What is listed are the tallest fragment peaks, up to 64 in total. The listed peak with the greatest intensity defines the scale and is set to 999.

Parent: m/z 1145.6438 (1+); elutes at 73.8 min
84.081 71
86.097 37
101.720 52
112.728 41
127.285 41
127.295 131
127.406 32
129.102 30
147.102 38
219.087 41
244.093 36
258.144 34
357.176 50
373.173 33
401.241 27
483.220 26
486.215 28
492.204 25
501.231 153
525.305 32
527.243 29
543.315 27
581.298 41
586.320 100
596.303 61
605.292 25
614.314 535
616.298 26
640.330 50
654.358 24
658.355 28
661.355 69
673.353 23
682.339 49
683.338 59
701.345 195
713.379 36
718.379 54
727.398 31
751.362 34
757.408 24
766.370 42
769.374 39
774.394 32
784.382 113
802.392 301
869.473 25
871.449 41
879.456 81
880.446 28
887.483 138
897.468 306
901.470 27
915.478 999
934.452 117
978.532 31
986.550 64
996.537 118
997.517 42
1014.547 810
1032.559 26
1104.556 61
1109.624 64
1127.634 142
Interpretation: KEDGAISTIVL
Reliability: firm, 99%
Other possibilities: nothing close
PTMs: none
Monoisotopic mass: 1144.6340 Da
Precursor mass error: +2.2 ppm
Bond coverage: 8 of 10
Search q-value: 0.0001
Organism: Homo sapiens
Observed mass: 1144.637 Da
Fragment ions:
84.081	imm K-NH3
86.097	imm L/I
244.093	internal DGA
258.144	b2
357.176	internal DGAI
373.173	b3
401.241	internal STIV
483.220	b5-H2O
501.231	b5
586.320	a6
596.303	b6-H2O
614.314	b6
673.353	a7
683.338	b7-H2O
701.345	b7
774.394	a8
784.382	b8-H2O
802.392	b8
887.483	a9
897.468	b9-H2O
915.478	b9
986.550	a10
996.537	b10-H2O
997.517	b10-NH3
1014.547	b10
1127.634	parent-H2O

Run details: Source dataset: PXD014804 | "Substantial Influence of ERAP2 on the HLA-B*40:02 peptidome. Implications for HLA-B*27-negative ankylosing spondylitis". The sample analysed here came from Homo sapiens. The sample: strain: HMy2.C1R transfected with HLA-B*40:02; material: B lymphoblastoid cells; extract: HLA class I-bound peptides (W6/32 immunoaffinity, acid elution). Protease treatment was omitted before the peptides were measured. These are HCD spectra acquired on Q Exactive.